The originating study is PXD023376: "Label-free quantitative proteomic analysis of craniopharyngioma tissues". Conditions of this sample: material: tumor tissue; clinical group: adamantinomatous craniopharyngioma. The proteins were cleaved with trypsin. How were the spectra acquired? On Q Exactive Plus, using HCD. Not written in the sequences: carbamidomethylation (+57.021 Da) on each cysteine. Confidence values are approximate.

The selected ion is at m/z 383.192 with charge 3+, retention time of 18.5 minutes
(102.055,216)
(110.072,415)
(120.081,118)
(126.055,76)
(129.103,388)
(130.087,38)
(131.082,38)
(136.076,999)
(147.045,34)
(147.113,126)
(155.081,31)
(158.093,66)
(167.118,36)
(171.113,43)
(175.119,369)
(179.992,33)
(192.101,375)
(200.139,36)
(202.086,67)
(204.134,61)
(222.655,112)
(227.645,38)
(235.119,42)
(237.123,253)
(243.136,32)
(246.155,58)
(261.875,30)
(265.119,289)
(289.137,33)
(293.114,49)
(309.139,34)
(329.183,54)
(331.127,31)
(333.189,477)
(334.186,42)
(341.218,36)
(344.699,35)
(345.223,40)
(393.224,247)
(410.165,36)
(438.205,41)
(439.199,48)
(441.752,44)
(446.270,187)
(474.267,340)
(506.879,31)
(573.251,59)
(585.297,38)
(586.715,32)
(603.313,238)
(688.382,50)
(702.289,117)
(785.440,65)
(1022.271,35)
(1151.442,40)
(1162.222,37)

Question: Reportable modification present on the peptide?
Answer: No, none.

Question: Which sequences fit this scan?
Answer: KEAEDELSAR (very strong)

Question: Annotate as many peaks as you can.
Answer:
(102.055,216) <immonium E>
(110.072,415) <unknown>
(120.081,118) <unknown>
(126.055,76) <unknown>
(129.103,388) <unknown>
(130.087,38) <unknown>
(131.082,38) <unknown>
(136.076,999) <unknown>
(147.045,34) <unknown>
(147.113,126) <unknown>
(155.081,31) <unknown>
(158.093,66) <y1-NH3>
(167.118,36) <unknown>
(171.113,43) <unknown>
(175.119,369) <y1>
(179.992,33) <unknown>
(192.101,375) <unknown>
(200.139,36) <unknown>
(202.086,67) <unknown>
(204.134,61) <unknown>
(222.655,112) <unknown>
(227.645,38) <unknown>
(235.119,42) <unknown>
(237.123,253) <unknown>
(243.136,32) <unknown>
(246.155,58) <y2>
(261.875,30) <unknown>
(265.119,289) <unknown>
(289.137,33) <unknown>
(293.114,49) <unknown>
(309.139,34) <unknown>
(329.183,54) <b3>
(331.127,31) <unknown>
(333.189,477) <y3>
(334.186,42) <unknown>
(341.218,36) <unknown>
(344.699,35) <unknown>
(345.223,40) <unknown>
(393.224,247) <unknown>
(410.165,36) <unknown>
(438.205,41) <unknown>
(439.199,48) <unknown>
(441.752,44) <unknown>
(446.270,187) <y4>
(474.267,340) <unknown>
(506.879,31) <unknown>
(573.251,59) <b5>
(585.297,38) <unknown>
(586.715,32) <unknown>
(603.313,238) <unknown>
(688.382,50) <unknown>
(702.289,117) <b6>
(785.440,65) <unknown>
(1022.271,35) <unknown>
(1151.442,40) <unknown>
(1162.222,37) <unknown>

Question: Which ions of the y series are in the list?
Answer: y1, y2, y3 and y4.

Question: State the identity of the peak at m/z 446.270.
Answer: m/z: 446.270 | Ion: y4 | Description: the last 4 residues (LSAR), charge 1+